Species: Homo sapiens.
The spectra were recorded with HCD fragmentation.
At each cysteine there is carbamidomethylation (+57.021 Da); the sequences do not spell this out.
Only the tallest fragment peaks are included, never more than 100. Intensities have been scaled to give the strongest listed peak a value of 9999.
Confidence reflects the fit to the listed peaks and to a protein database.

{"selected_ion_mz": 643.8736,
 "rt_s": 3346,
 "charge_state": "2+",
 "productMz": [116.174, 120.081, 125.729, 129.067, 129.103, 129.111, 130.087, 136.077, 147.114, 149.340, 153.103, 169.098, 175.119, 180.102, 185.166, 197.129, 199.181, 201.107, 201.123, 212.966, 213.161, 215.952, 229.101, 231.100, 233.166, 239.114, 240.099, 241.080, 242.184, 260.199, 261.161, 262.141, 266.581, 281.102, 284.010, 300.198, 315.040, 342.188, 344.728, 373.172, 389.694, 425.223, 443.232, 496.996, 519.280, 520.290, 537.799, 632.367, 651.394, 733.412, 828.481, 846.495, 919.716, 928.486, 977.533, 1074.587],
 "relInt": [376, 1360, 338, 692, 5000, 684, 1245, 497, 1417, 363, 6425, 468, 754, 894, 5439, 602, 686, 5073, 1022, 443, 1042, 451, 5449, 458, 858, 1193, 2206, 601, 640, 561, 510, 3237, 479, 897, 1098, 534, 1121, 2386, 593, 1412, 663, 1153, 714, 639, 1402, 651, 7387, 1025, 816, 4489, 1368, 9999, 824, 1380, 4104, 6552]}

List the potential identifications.
VLPMLTIKEDK
Posterior probability: 0.99

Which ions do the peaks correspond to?
129.103 y1-H2O | 130.087 y1-NH3 | 147.114 y1 | 185.166 a2 | 201.107 internal PM-CO | 213.161 b2 | 229.101 internal PM | 262.141 y2 | 342.188 internal LPM | 373.172 y3-H2O | 443.232 internal PMLT | 519.280 y4 | 537.799 y9(2+) | 632.367 y5 | 733.412 y6 | 828.481 y7-H2O | 846.495 y7 | 977.533 y8 | 1074.587 y9